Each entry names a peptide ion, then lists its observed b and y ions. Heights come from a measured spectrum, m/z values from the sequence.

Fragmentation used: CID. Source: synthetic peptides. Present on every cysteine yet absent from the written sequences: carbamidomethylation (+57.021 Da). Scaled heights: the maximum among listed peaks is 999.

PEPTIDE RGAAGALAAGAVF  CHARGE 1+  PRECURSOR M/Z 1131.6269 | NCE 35
BEGIN PEAKS
[356.204, 40] "b(4)"
[413.226, 80] "b(5)"
[484.263, 50] "b(6)"
[535.287, 20] "y(6)"
[597.347, 70] "b(7)"
[668.384, 170] "b(8)"
[739.421, 140] "b(9)"
[776.430, 20] "y(9)"
[796.442, 180] "b(10)"
[867.480, 390] "b(11)"
[918.504, 20] "y(11)"
[966.548, 999] "b(12)"
[975.526, 20] "y(12)"
END PEAKS

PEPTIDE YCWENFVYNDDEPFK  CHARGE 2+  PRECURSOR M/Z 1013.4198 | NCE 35
BEGIN PEAKS
[324.101, 60] "b(2)"
[391.234, 210] "y(3)"
[510.181, 50] "b(3)"
[520.277, 80] "y(4)"
[635.304, 90] "y(5)"
[637.290, 10] "y(10) 2+"
[639.223, 70] "b(4)"
[750.330, 140] "y(6)"
[753.266, 70] "b(5)"
[851.873, 160] "y(13) 2+"
[864.373, 430] "y(7)"
[900.334, 200] "b(6)"
[931.888, 30] "y(14) 2+"
[999.403, 220] "b(7)"
[1027.437, 999] "y(8)"
[1126.505, 619] "y(9)"
[1162.466, 110] "b(8)"
[1273.573, 230] "y(10)"
[1276.509, 40] "b(9)"
[1387.616, 280] "y(11)"
[1391.536, 40] "b(10)"
[1506.563, 60] "b(11)"
[1516.659, 120] "y(12)"
[1635.606, 150] "b(12)"
[1702.738, 180] "y(13)"
[1879.727, 20] "b(14)"
END PEAKS

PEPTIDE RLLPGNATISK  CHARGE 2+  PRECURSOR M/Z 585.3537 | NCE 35
BEGIN PEAKS
[234.145, 480] "y(2)"
[269.179, 50] "b(5) 2+"
[270.192, 60] "b(2)"
[326.200, 20] "b(6) 2+"
[347.229, 170] "y(3)"
[361.719, 110] "b(7) 2+"
[383.277, 629] "b(3)"
[394.219, 170] "y(8) 2+"
[412.243, 110] "b(8) 2+"
[448.277, 130] "y(4)"
[450.761, 30] "y(9) 2+"
[480.329, 20] "b(4)"
[512.301, 120] "b(10) 2+"
[519.314, 70] "y(5)"
[537.351, 80] "b(5)"
[633.357, 20] "y(6)"
[651.394, 210] "b(6)"
[690.378, 30] "y(7)"
[722.431, 280] "b(7)"
[787.431, 380] "y(8)"
[823.478, 609] "b(8)"
[900.515, 40] "y(9)"
[936.562, 999] "b(9)"
[1013.599, 60] "y(10)"
[1023.595, 390] "b(10)"
END PEAKS

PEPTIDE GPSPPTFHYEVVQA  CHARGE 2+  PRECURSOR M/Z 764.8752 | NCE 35
BEGIN PEAKS
[218.114, 10] "y(2)"
[317.182, 40] "y(3)"
[416.250, 20] "y(4)"
[537.267, 20] "b(6)"
[545.293, 20] "y(5)"
[557.254, 20] "b(10) 2+"
[606.788, 110] "b(11) 2+"
[644.322, 280] "y(11) 2+"
[656.322, 300] "b(12) 2+"
[684.335, 40] "b(7)"
[687.838, 20] "y(12) 2+"
[708.356, 60] "y(6)"
[720.351, 999] "b(13) 2+"
[736.364, 80] "y(13) 2+"
[821.394, 40] "b(8)"
[845.415, 50] "y(7)"
[984.457, 30] "b(9)"
[992.484, 20] "y(8)"
[1113.500, 80] "b(10)"
[1190.584, 20] "y(10)"
[1212.568, 230] "b(11)"
[1287.637, 40] "y(11)"
[1311.637, 480] "b(12)"
[1374.669, 10] "y(12)"
END PEAKS

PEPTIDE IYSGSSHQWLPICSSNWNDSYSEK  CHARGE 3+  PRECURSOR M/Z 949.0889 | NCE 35
BEGIN PEAKS
[363.187, 30] "y(3)"
[526.251, 20] "y(4)"
[571.741, 20] "y(9) 2+"
[580.280, 30] "b(10) 2+"
[613.283, 40] "y(5)"
[628.807, 30] "b(11) 2+"
[685.349, 50] "b(12) 2+"
[728.310, 40] "y(6)"
[732.331, 20] "b(7)"
[738.788, 100] "y(12) 2+"
[765.364, 70] "b(13) 2+"
[808.880, 50] "b(14) 2+"
[842.353, 120] "y(7)"
[843.857, 999] "y(14) 2+"
[852.396, 40] "b(15) 2+"
[860.390, 40] "b(8)"
[900.399, 170] "y(15) 2+"
[909.417, 90] "b(16) 2+"
[993.439, 40] "y(16) 2+"
[1002.457, 120] "b(17) 2+"
[1028.432, 100] "y(8)"
[1046.469, 110] "b(9)"
[1057.468, 20] "y(17) 2+"
[1059.479, 40] "b(18) 2+"
[1116.992, 30] "b(19) 2+"
[1142.475, 90] "y(9)"
[1159.553, 559] "b(10)"
[1160.508, 310] "b(20) 2+"
[1229.507, 60] "y(10)"
[1241.540, 40] "y(21) 2+"
[1285.556, 140] "b(22) 2+"
[1316.539, 80] "y(11)"
[1350.077, 60] "b(23) 2+"
[1369.690, 80] "b(12)"
[1476.570, 60] "y(12)"
[1529.721, 20] "b(13)"
[1686.706, 70] "y(14)"
END PEAKS

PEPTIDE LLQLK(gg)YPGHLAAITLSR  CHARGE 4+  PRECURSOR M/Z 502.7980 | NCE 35
BEGIN PEAKS
[188.121, 10] "y(3) 2+"
[227.175, 110] "b(2)"
[238.645, 150] "y(4) 2+"
[262.151, 200] "y(2)"
[295.187, 50] "y(5) 2+"
[327.866, 20] "y(9) 3+"
[330.706, 20] "y(6) 2+"
[346.873, 10] "y(10) 3+"
[355.234, 150] "b(3)"
[375.235, 390] "y(3)"
[379.224, 120] "y(11) 3+"
[388.889, 10] "b(9) 3+"
[426.584, 10] "b(10) 3+"
[433.579, 50] "y(12) 3+"
[437.263, 240] "b(6) 2+"
[450.263, 50] "b(11) 3+"
[468.318, 120] "b(4)"
[473.942, 130] "b(12) 3+"
[476.283, 659] "y(4)"
[485.790, 50] "b(7) 2+"
[491.296, 30] "y(9) 2+"
[511.636, 20] "b(13) 3+"
[514.300, 100] "b(8) 2+"
[519.806, 20] "y(10) 2+"
[545.319, 180] "b(14) 3+"
[551.986, 100] "y(14) 3+"
[568.333, 819] "y(11) 2+"
[582.830, 400] "b(9) 2+"
[589.367, 250] "y(5)"
[594.672, 569] "y(15) 3+"
[632.367, 140] "y(16) 3+"
[639.372, 10] "b(10) 2+"
[649.864, 170] "y(12) 2+"
[660.404, 40] "y(6)"
[674.890, 50] "b(11) 2+"
[710.456, 999] "b(5)"
[731.441, 10] "y(7)"
[766.951, 290] "b(13) 2+"
[817.475, 160] "b(14) 2+"
[873.519, 40] "b(6)"
END PEAKS

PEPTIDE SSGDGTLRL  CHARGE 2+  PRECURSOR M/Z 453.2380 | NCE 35
BEGIN PEAKS
[132.102, 30] "y(1)"
[175.071, 360] "b(2)"
[232.093, 40] "b(3)"
[288.203, 210] "y(2)"
[337.695, 20] "y(6) 2+"
[347.120, 390] "b(4)"
[366.206, 150] "y(7) 2+"
[387.691, 490] "b(8) 2+"
[401.287, 360] "y(3)"
[404.141, 60] "b(5)"
[409.722, 160] "y(8) 2+"
[502.335, 170] "y(4)"
[505.189, 80] "b(6)"
[559.356, 549] "y(5)"
[618.273, 40] "b(7)"
[674.383, 180] "y(6)"
[731.405, 999] "y(7)"
[774.374, 210] "b(8)"
[818.437, 20] "y(8)"
END PEAKS

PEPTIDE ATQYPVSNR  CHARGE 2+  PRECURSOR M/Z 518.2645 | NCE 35
BEGIN PEAKS
[173.092, 20] "b(2)"
[286.661, 60] "y(5) 2+"
[289.162, 20] "y(2)"
[301.151, 150] "b(3)"
[376.194, 90] "y(3)"
[432.222, 370] "y(7) 2+"
[464.214, 420] "b(4)"
[475.262, 30] "y(4)"
[482.746, 50] "y(8) 2+"
[561.267, 10] "b(5)"
[572.315, 999] "y(5)"
[660.335, 40] "b(6)"
[735.378, 440] "y(6)"
[863.437, 70] "y(7)"
END PEAKS

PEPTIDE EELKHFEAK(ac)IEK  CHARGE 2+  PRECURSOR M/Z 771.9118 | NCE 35
BEGIN PEAKS
[259.092, 40] "b(2)"
[276.155, 50] "y(2)"
[372.177, 50] "b(3)"
[389.239, 40] "y(3)"
[453.750, 20] "y(7) 2+"
[500.271, 50] "b(4)"
[522.280, 240] "y(8) 2+"
[559.345, 70] "y(4)"
[577.796, 20] "b(9) 2+"
[586.327, 100] "y(9) 2+"
[630.382, 180] "y(5)"
[634.338, 40] "b(10) 2+"
[637.330, 20] "b(5)"
[642.869, 370] "y(10) 2+"
[698.859, 170] "b(11) 2+"
[707.390, 150] "y(11) 2+"
[759.425, 170] "y(6)"
[784.399, 70] "b(6)"
[906.493, 480] "y(7)"
[913.441, 90] "b(7)"
[984.479, 30] "b(8)"
[1043.552, 999] "y(8)"
[1154.584, 70] "b(9)"
[1171.647, 60] "y(9)"
[1267.668, 130] "b(10)"
[1284.731, 40] "y(10)"
[1396.711, 70] "b(11)"
END PEAKS

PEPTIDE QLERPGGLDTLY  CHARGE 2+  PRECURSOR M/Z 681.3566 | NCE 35
BEGIN PEAKS
[242.150, 20] "b(2)"
[295.165, 50] "y(2)"
[371.193, 30] "b(3)"
[396.213, 20] "y(3)"
[483.754, 20] "b(9) 2+"
[511.240, 50] "y(4)"
[527.294, 120] "b(4)"
[534.278, 180] "b(10) 2+"
[560.785, 20] "y(10) 2+"
[590.820, 999] "b(11) 2+"
[624.346, 10] "b(5)"
[738.367, 10] "y(7)"
[835.420, 160] "y(8)"
[851.473, 50] "b(8)"
[966.500, 60] "b(9)"
[991.521, 100] "y(9)"
[1067.548, 90] "b(10)"
[1120.563, 70] "y(10)"
[1180.632, 30] "b(11)"
END PEAKS